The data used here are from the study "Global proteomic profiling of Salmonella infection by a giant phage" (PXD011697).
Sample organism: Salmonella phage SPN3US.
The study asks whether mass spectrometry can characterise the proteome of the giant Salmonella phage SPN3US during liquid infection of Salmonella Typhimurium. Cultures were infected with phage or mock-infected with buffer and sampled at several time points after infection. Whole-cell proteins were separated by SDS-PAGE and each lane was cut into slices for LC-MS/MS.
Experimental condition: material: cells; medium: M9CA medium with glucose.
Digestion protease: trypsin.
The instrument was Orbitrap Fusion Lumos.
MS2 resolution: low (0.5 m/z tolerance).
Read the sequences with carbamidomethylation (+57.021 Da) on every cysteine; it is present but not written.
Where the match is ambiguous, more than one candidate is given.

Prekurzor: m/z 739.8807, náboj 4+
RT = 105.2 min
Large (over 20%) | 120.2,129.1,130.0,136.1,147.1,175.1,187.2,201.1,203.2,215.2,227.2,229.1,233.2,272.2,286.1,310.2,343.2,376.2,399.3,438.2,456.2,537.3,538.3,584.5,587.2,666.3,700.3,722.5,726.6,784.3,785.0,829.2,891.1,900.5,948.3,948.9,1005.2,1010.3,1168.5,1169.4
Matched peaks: 147.1 y1, 310.2 y2, 438.2 y3, 537.3 y4, 666.3 y5, 1168.5 y9, 784.3 y13++, 891.1 y15++, 948.9 y16++, 1005.2 y17++, 203.2 b2, 587.2 b6, 700.3 b7, 129.1 y1-H2O, 456.2 b5-H2O, 175.1 a2, 120.2 immonium F, 136.1 immonium Y, 1169.4 y9 isotope
Proposed peptide: MAVGDLLFTLDNVDGVKPELYEVQYK
Estimated confidence: 99%
Lower-ranked matches: nothing close
Mass error: -0.1 ppm
Backbone bonds with an ion: 13 of 25
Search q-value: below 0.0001
Measured neutral mass: 2955.494 Da
Order not fixed by the main ion series: M1-A2, V3-L6, F8-T9, N12-V13, D14-K17, P18-Y21